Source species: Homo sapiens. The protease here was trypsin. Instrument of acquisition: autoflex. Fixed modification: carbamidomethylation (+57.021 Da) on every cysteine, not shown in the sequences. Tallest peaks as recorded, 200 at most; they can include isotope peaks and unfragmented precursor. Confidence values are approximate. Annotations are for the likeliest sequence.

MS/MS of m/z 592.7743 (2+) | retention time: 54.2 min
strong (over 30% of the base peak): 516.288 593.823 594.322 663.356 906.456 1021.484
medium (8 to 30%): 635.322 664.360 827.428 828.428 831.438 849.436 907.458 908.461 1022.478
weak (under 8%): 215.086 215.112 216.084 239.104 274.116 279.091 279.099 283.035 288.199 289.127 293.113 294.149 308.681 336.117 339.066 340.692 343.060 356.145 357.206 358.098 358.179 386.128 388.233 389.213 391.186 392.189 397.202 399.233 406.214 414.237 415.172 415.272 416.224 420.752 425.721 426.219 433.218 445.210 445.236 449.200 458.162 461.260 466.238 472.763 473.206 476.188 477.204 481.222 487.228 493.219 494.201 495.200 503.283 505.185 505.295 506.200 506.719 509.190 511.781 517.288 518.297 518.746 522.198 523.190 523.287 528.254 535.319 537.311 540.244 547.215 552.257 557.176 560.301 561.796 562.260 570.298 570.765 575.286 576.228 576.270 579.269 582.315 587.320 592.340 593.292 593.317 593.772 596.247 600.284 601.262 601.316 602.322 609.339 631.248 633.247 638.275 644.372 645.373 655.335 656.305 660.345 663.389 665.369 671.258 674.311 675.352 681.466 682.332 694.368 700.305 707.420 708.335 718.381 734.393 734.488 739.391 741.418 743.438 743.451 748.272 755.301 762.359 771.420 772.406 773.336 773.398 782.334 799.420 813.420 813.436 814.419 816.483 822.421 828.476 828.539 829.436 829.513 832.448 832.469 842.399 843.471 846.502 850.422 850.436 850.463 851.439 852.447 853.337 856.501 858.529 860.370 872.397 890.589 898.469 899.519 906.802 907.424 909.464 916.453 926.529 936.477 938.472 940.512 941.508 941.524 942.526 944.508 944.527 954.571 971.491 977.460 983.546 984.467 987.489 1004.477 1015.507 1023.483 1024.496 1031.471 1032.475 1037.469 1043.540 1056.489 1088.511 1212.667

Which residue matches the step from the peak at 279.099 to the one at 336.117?
It works out to 57.018, which fits glycine (G) (residue mass 57.021).

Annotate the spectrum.
  663.356 y5
  906.456 y7
  1021.484 y8
  516.288 y4
  664.360 y5 iso1
  907.458 y7 iso1
  849.436 y6
  1022.478 y8 iso1
  908.461 y7 iso2
  1023.483 y8 iso2
  494.201 a4
  336.117 b3
  665.369 y5 iso2
  522.198 b4
  517.288 y4 iso1
  288.199 y2
  495.200 a4 iso1
  279.099 b2
  850.436 y6 iso1
  909.464 y7 iso3
  506.200 internal-DGWF

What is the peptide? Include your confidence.
YDGWFNNLR, 0.99

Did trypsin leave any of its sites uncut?
No.

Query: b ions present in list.
b2, b3 and b4.

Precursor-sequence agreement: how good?
The calculated value is m/z 592.7778, and the resulting error is -5.9 ppm.